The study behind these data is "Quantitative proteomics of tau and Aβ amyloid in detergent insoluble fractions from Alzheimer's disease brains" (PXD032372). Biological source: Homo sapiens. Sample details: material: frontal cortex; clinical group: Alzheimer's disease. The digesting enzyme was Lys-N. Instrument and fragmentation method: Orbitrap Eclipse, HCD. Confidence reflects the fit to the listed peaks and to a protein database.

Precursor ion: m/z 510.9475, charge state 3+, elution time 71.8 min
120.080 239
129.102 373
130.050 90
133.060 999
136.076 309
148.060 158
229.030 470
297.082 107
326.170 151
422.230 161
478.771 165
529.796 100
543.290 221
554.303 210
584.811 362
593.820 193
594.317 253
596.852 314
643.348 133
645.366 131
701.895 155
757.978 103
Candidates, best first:
#1 KGRLVEC[+57.0215]LETVLN, very high
PTMs: carbamidomethylation on C7; Precursor error: -1.9 ppm; Backbone bonds with an ion: 6 of 12; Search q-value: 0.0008
Peaks accounted for: y(1)+ +N 133.060, b(7)++ 422.230, b(8)++ +L 478.771, b(9)++ +E 543.290, b(10)++ +T 593.820, b(11)++ +V 643.348, b(10)-H2O++ 584.811, b(10)++ 13C 594.317